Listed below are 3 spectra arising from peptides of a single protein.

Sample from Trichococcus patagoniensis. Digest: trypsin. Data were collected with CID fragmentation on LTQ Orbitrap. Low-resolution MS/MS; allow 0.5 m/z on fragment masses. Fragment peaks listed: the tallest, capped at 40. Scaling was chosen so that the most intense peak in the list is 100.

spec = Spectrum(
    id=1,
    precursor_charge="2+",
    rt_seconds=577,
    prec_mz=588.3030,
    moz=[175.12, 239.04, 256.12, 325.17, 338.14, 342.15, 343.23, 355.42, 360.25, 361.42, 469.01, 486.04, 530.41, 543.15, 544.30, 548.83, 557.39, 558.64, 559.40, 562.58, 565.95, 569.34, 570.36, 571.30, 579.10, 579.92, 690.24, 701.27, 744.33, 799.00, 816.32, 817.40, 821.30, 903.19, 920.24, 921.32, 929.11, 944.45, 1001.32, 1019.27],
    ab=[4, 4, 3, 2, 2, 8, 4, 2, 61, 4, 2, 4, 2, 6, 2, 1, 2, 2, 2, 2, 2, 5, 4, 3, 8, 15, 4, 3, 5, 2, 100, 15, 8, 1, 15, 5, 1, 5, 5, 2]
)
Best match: VRVMTNDQGR [0.99]
Peak identities: 175.12 -> y_1; 239.04 -> b_2-NH3; 256.12 -> b_2; 338.14 -> b_3-NH3; 342.15 -> y_3-H2O; 355.42 -> b_3; 360.25 -> y_3; 361.42 -> y_3 iso1; 486.04 -> b_4; 569.34 -> b_5-H2O; 690.24 -> y_6; 701.27 -> b_6; 816.32 -> b_7; 817.40 -> b_7 iso1; 821.30 -> y_7; 920.24 -> y_8; 921.32 -> y_8 iso1; 944.45 -> b_8; 1001.32 -> b_9

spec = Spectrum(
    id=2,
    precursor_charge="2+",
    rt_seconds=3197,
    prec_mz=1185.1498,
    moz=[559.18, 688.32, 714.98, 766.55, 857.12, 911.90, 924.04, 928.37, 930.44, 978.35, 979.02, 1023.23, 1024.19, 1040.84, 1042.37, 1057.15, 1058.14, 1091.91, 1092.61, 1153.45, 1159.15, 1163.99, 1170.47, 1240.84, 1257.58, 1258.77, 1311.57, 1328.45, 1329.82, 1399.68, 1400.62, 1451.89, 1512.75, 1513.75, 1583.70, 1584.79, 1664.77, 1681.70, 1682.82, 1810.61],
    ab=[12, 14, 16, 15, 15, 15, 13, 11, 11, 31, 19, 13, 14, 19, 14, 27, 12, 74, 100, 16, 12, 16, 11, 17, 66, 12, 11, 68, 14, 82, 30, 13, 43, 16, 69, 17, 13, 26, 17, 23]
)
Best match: ADVQGSVEALAASLQKIEVEGVR [0.99]
Peak identities: 559.18 -> y_5; 688.32 -> y_6; 857.12 -> b_9; 978.35 -> y_19(2+); 1023.23 -> b_11-H2O; 1024.19 -> b_11-NH3; 1042.37 -> y_20(2+); 1057.15 -> y_9; 1058.14 -> y_9 iso1; 1091.91 -> y_21(2+); 1153.45 -> y_10-NH3; 1170.47 -> y_10; 1257.58 -> y_11; 1258.77 -> y_11 iso1; 1311.57 -> y_12-NH3; 1328.45 -> y_12; 1399.68 -> y_13; 1400.62 -> y_13 iso1; 1512.75 -> y_14; 1513.75 -> y_14 iso1; 1583.70 -> y_15; 1584.79 -> y_15 iso1; 1664.77 -> b_17-NH3; 1681.70 -> b_17; 1682.82 -> b_17 iso1; 1810.61 -> b_18

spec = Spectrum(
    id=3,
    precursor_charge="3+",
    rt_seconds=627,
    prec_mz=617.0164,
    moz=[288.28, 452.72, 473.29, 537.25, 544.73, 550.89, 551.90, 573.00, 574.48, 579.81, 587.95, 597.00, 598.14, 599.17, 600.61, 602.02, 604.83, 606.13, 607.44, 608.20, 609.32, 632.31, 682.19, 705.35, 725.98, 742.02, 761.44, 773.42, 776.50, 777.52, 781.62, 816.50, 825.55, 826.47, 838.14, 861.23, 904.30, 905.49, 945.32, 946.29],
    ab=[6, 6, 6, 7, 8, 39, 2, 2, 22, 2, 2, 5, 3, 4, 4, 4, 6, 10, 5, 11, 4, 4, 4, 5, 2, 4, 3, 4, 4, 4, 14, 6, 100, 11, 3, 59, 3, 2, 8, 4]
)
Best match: KAPATGIHKPTDKSELR [0.99]
Peak identities: 288.28 -> y_2; 452.72 -> b_9(2+); 473.29 -> y_8(2+); 537.25 -> y_9(2+); 550.89 -> y_15(3+); 574.48 -> y_16(3+); 606.13 -> y_10(2+); 632.31 -> y_5; 776.50 -> b_8; 781.62 -> b_15(2+); 825.55 -> y_15(2+); 838.14 -> b_16(2+); 861.23 -> y_16(2+); 945.32 -> y_8; 946.29 -> y_8 iso1

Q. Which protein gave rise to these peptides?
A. Translation initiation factor IF-2 (infB, A0A2T5IKA0).

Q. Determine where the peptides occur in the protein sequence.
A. KAPATGIHKPTDKSELR (79-95), VRVMTNDQGR (536-545), ADVQGSVEALAASLQKIEVEGVR (625-647).

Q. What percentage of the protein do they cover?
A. Out of 817 residues, 50; that is 6%.